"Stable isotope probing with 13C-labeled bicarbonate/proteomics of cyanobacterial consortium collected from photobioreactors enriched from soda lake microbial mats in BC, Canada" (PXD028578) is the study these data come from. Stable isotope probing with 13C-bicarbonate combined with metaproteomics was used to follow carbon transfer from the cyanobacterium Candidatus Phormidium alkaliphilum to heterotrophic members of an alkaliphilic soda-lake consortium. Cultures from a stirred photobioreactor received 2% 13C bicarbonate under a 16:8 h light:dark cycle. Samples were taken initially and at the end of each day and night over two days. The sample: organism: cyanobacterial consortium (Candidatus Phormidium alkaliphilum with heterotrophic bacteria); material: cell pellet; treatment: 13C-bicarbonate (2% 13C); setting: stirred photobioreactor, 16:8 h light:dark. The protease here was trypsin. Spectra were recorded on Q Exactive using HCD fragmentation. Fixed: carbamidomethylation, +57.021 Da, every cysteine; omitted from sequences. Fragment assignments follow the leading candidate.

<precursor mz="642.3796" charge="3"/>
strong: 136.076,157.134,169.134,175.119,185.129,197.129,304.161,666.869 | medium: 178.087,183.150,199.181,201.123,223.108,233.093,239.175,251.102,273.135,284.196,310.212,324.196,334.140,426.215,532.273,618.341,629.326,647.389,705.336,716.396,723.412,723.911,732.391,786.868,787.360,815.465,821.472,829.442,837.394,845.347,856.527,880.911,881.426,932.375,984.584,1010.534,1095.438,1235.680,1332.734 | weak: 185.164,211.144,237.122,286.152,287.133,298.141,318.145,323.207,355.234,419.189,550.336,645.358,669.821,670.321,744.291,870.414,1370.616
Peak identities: 136.076 imm. Y | 666.869 y11(2+) | 157.134 a2 | 185.129 b2 | 197.129 int. VP | 169.134 int. VP-28 | 175.119 y1 | 647.389 y5 | 1332.734 y11 | 821.472 y14(2+) | 310.212 int. LVP | 1235.680 y10 | 723.911 y12(2+) M+1 | 723.412 y12(2+) | 618.341 y10(2+) | 1010.534 y8 | 324.196 y5(2+) | 284.196 b3 | 183.150 int. LP-28 | 323.207 int. PPK | 550.336 y4 | 211.144 int. LP
Possible identities: {"ALVPVLPPKESFPYVIR": "99%"}
Modifications: none | Theoretical neutral mass: 1924.1186 Da | Precursor error: -0.8 ppm | Matched intensity: 55% | Backbone bonds with an ion: 9 of 16 | Residues whose order the peaks leave open: A1-L2, P4-V5, P8-K9, E10-F12, Y14-I16